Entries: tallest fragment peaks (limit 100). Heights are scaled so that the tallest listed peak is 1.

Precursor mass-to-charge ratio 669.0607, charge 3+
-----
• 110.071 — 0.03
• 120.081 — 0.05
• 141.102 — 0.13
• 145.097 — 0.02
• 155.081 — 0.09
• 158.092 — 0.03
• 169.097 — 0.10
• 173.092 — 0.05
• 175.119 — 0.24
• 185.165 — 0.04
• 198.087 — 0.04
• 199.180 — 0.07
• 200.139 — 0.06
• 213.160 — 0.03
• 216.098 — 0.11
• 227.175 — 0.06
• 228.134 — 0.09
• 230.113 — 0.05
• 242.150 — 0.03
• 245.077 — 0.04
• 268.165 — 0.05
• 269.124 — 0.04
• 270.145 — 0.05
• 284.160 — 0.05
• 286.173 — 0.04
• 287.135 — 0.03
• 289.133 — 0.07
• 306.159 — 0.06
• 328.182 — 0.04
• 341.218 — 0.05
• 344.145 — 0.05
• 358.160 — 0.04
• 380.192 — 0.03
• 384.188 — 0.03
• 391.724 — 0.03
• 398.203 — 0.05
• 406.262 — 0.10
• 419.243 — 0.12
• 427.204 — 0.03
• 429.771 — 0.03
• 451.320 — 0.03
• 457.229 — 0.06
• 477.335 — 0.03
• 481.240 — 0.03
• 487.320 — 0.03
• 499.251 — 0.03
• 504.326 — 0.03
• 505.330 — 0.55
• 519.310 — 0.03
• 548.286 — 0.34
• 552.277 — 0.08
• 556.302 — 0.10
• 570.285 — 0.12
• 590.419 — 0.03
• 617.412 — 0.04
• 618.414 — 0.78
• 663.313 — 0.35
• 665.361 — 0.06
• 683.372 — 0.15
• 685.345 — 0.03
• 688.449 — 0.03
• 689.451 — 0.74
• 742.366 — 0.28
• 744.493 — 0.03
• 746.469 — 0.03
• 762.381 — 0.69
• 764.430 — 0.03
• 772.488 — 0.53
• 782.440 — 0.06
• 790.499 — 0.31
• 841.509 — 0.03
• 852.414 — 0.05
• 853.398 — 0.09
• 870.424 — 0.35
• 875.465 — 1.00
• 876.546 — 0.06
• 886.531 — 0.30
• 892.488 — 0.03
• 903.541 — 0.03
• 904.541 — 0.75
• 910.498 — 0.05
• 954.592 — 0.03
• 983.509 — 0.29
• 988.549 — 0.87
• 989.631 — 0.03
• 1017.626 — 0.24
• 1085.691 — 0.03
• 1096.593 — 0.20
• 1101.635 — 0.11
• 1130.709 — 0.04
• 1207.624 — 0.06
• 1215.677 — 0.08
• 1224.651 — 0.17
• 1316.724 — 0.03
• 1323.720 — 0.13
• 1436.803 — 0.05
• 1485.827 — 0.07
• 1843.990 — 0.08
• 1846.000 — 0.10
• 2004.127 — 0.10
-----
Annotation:
internal AT-CO	145.097
internal AT-H2O	155.081
y1-NH3	158.092
internal AT	173.092
y1	175.119
internal VI-CO	185.165
internal TN-H2O	198.087
internal IL-CO	199.180
internal NI-CO	200.139
internal VI	213.160
internal TN	216.098
internal IL	227.175
internal NI	228.134
internal DE	245.077
internal IAT-H2O	268.165
internal ATN-H2O	269.124
internal IAT	286.173
internal ATN	287.135
y2-NH3	289.133
y2	306.159
internal NIL	341.218
internal VDE	344.145
internal DEI	358.160
b1	406.262
y3	419.243
internal LVDE	457.229
a2	477.335
b2-H2O	487.320
b2	505.330
y4	548.286
a3	590.419
b3	618.414
y5	663.313
b4	689.451
y6	762.381
b5-H2O	772.488
b5	790.499
y7	875.465
a6	876.546
b6-H2O	886.531
b6	904.541
y8	988.549
a7	989.631
b7	1017.626
y9	1101.635
b8	1130.709
y10	1215.677
y11	1316.724
Proposed sequence: [+304.2071]-TVIATNILLVDEIMR
Match probability: 99%
Calculated mass: 2004.1614 Da | Explained intensity: 71% | Backbone bonds with an ion: 14 of 14 | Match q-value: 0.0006 | Taxon: Rattus norvegicus | Neutral mass: 2004.160 Da | Residues whose order the peaks leave open: none

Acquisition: The sample originates from Rattus norvegicus. Sample details: material: hippocampus; time: aged (70 weeks old at start); tmt mix: ethanol gavage and water gavage rats; fraction: 11. Protein digestion was performed with trypsin. The data come from Q Exactive HF.